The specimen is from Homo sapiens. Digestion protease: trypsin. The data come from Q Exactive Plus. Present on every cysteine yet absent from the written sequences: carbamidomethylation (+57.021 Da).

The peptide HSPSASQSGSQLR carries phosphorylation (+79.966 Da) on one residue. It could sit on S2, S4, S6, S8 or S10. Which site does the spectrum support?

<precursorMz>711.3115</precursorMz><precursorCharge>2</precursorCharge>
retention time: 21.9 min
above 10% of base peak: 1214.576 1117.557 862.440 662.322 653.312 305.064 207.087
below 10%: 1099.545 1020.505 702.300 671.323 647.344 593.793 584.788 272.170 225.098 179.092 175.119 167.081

The answer is S2, corresponding to HS[Phospho]PSASQSGSQLR. Judged by b2 at 305.064, y10 at 1020.505 and y11 at 1117.557, the fit is to S2 and not to S4. Judged by b2 at 305.064, y8 at 862.440 and y11 at 1117.557, the fit is to S2 and not to S6. With the modification on S2 there is a fit to b2 at 305.064, y8 at 862.440 and y11 at 1117.557; with it on S8 there is not.

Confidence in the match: near certain, 99%
Peak identities: 175.119 [y1 +R] | 647.344 [y6] | 862.440 [y8 +SQ] | 1020.505 [y10 +SA] | 1117.557 [y11 +P] | 305.064 [b2 +HS[Phospho]] | 1099.545 [y11-H2O] | 593.793 [y12-H3PO4^2+] | 207.087 [b2-H3PO4] | 662.322 [precursor-H3PO4^2+] | 702.300 [precursor-H2O^2+]